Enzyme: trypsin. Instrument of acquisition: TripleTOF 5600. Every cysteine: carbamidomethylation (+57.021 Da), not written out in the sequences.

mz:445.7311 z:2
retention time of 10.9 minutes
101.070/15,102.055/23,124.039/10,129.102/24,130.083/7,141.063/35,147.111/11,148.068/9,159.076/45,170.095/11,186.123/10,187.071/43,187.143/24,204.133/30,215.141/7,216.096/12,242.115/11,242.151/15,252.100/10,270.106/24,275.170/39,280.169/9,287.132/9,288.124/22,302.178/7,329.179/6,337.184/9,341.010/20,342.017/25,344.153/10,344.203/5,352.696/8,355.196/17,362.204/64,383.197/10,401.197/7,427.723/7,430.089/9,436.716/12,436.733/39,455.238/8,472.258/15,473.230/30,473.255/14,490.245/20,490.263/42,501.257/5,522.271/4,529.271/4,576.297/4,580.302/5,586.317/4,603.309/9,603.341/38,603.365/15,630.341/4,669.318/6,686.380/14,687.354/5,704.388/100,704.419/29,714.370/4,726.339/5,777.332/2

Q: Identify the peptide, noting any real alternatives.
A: GETLQSAGK
Confidence: near certain
Alternative assignments: none

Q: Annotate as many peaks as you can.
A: [(101.070, "immonium Q"), (102.055, "immonium E"), (129.102, "y1-H2O+"), (130.083, "y1-NH3+"), (147.111, "y1+"), (159.076, "a2+"), (186.123, "y2-H2O+"), (187.071, "b2+"), (187.143, "int TL-CO"), (204.133, "y2+"), (215.141, "int TL"), (216.096, "int QS"), (242.151, "int LQ"), (270.106, "b3-H2O+"), (275.170, "y3+"), (287.132, "int QSA"), (288.124, "b3+"), (302.178, "y6++"), (329.179, "int LQS"), (344.153, "int QSAG"), (344.203, "y4-H2O+"), (352.696, "y7++"), (362.204, "y4+"), (383.197, "b4-H2O+"), (401.197, "b4+"), (436.733, "precursor-H2O++"), (472.258, "y5-H2O+"), (473.230, "y5-NH3+"), (490.263, "y5+"), (529.271, "b5+"), (586.317, "y6-NH3+"), (603.341, "y6+"), (669.318, "b7-H2O+"), (686.380, "y7-H2O+"), (687.354, "b7+"), (704.388, "y7+"), (726.339, "b8-H2O+")]

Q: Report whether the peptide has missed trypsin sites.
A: None present.

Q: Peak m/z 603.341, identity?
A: m/z 603.341 represents y6+, namely the last 6 residues (LQSAGK), charge 1+.

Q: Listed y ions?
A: y1, y2, y3, y4, y5, y6 and y7.

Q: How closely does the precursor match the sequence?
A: The expected m/z is 445.7325, making the error -3.2 ppm.